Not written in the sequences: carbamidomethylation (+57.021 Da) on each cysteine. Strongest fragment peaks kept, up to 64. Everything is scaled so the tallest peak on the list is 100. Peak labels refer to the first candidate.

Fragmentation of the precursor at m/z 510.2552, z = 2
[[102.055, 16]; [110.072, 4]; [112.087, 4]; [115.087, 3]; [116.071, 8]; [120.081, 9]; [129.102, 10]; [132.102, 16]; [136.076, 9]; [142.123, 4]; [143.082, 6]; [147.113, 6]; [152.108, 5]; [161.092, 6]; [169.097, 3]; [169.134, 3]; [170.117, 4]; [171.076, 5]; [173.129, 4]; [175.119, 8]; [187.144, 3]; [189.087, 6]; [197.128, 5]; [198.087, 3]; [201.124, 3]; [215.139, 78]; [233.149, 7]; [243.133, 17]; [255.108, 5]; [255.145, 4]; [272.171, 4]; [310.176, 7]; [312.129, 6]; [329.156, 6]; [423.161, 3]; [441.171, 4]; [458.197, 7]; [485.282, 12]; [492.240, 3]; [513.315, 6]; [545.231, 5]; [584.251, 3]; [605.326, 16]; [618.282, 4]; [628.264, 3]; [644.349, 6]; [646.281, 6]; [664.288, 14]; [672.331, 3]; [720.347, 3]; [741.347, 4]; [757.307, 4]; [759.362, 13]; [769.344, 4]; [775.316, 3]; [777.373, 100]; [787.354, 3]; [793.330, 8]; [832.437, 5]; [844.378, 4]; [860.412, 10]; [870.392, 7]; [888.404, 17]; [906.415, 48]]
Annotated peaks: 777.37 (y7) | 215.14 (a2) | 906.42 (y8) | 243.13 (b2) | 888.40 (b8) | 102.06 (imm E) | 132.10 (y1) | 605.33 (y5) | 759.36 (y7-H2O) | 860.41 (a8) | 870.39 (b8-H2O) | 458.20 (int(EGDR)) | 233.15 (y2) | 161.09 (int(ST-CO)) | 329.16 (int(GDR)) | 189.09 (int(ST)) | 171.08 (int(ST-H2O)) | 112.09 (imm R-NH3) | 769.34 (b7-H2O) | 720.35 (y6) | 787.35 (b7)
Leading candidate: LEGDRESTL
Est. probability: 99%
Molecular formula: C41H70N12O18 | Precursor error: +2.7 ppm | Share of listed intensity explained: 63% | Cleavages seen: 6 of 8 | Protein: Ribulose bisphosphate carboxylase large chain (rbcL, O03042) | Species: Arabidopsis thaliana | Precursor neutral mass: 1018.496 Da | Peptide ends: one end was not made by the enzyme

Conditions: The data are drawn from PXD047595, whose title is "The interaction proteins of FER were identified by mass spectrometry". Biological source: Arabidopsis thaliana. Recorded for this sample: genotype: FER-GFP transgenic; treatment: FER-GFP pull-down. Cleavage enzyme: trypsin. These are HCD spectra acquired on Q Exactive Plus.